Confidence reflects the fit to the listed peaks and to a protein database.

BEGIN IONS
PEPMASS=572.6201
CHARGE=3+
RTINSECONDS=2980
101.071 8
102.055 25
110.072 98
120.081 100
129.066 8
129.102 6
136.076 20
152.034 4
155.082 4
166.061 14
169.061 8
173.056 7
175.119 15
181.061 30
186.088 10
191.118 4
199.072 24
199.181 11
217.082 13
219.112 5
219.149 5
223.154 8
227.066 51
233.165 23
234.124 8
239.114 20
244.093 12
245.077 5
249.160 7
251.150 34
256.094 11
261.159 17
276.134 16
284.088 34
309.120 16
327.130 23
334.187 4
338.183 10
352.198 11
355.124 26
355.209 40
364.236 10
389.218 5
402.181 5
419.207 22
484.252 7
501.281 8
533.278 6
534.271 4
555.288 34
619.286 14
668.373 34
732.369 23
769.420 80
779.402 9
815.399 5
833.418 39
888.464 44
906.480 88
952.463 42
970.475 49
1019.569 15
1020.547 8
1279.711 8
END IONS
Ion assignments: 175.119 y1; 419.207 y3; 619.286 y5; 732.369 y6; 833.418 y7; 970.475 y8; 245.077 b2; 355.209 y3-CH4SO; 402.181 y3-NH3; 484.252 y4-CH4SO; 555.288 y5-CH4SO; 668.373 y6-CH4SO; 769.420 y7-CH4SO; 906.480 y8-CH4SO; 952.463 y8-H2O; 1019.569 y9-CH4SO; 533.278 y9-H2O++; 1279.711 y11-CH4SO; 227.066 b2-H2O; 284.088 b3-H2O; 355.124 b4-H2O; 102.055 a1; 217.082 a2; 101.071 int GA-CO; 129.066 int GA; 173.056 int DG; 191.118 int AF-CO; 219.112 int AF; 223.154 int IH-CO; 233.165 int FI-CO; 239.114 int HT; 244.093 int DGA; 251.150 int IH; 261.159 int FI; 276.134 int GAF; 334.187 int IHT-H2O; 352.198 int IHT; 364.236 int IIH; 389.218 int GAFI; 110.072 imm(H); 120.081 imm(F)
Rank 1: EDGAFIIHTLAEPM(ox)R - 0.99
Matched intensity: 79%
Bonds covered: 7 of 14
Order not fixed by the main ion series: E1-D2, G3-I7, A11-E12, P13-M14

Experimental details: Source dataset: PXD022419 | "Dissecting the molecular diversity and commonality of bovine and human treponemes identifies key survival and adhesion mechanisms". Experimental condition: organism: Treponema pedis; material: cell pellet. The proteins were cleaved with trypsin. The mass spectrometer used for acquisition was Q Exactive.